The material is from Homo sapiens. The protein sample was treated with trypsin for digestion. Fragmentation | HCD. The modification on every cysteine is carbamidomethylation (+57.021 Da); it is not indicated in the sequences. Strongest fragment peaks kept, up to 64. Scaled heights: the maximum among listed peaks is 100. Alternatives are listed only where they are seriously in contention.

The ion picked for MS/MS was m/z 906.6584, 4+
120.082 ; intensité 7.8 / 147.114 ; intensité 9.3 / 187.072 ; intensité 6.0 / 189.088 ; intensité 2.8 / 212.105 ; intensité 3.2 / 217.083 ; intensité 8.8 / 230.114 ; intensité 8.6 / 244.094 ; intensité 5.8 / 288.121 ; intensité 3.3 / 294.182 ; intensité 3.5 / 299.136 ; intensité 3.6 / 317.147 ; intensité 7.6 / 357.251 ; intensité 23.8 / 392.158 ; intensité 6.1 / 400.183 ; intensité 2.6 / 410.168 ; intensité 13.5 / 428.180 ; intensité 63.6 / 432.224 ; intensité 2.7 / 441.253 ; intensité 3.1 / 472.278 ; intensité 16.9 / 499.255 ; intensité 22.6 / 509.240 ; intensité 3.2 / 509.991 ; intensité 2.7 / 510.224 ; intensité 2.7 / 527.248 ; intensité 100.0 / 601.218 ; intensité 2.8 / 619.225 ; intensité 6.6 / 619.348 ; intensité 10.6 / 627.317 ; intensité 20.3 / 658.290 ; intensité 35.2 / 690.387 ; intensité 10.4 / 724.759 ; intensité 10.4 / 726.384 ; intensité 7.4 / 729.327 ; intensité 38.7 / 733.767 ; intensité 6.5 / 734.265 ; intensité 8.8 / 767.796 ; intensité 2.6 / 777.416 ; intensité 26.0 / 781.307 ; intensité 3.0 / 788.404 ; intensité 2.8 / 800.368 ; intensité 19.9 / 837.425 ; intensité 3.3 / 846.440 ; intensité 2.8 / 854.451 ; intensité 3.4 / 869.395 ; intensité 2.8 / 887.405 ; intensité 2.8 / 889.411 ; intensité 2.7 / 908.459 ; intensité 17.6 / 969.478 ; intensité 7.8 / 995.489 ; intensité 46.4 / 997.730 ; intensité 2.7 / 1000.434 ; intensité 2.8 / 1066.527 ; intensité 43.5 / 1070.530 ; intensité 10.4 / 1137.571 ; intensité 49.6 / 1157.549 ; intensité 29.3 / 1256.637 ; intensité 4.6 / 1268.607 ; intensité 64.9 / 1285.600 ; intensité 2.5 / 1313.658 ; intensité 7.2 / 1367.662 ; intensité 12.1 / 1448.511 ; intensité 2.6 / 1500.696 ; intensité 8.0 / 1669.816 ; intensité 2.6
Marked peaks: y1 +K (147.114); y2 +F (294.182); y3 +F (441.253); y5 +GE (627.317); y6 +V (726.384); y7 +Q (854.451); y8 +D (969.478); y9 +T (1070.530); y10 +S (1157.549); y11 +V (1256.637); y12 +G (1313.658); y16 (1669.816); b2 +TD (217.083); b3 +A (288.121); b6 +DSE (619.225); y7-NH3 (837.425); y9-NH3++ (527.248); b6-H2O (601.218); b14-H2O (1448.511); a2 (189.088); int. GEG (244.094); int. DQVG (400.183); int. FVQG (432.224); imm. F (120.082)
Proposed peptides:
1) TDADSESDNSDNNTIFVQGLGEGVSTDQVGEFFK as its M+1 isotope - highly likely, 90%
Molecular formula: C152H228N40O63; Calculated mass: 3621.5867 Da; Bond coverage: 15 of 33; Protein match: TATA-binding protein-associated factor 2N (TAF15, Q92804); Protein positions: 222-255; Residues whose order the peaks leave open: T1-D2, D4-E6, S7-Q18, G19-E22, G30-E31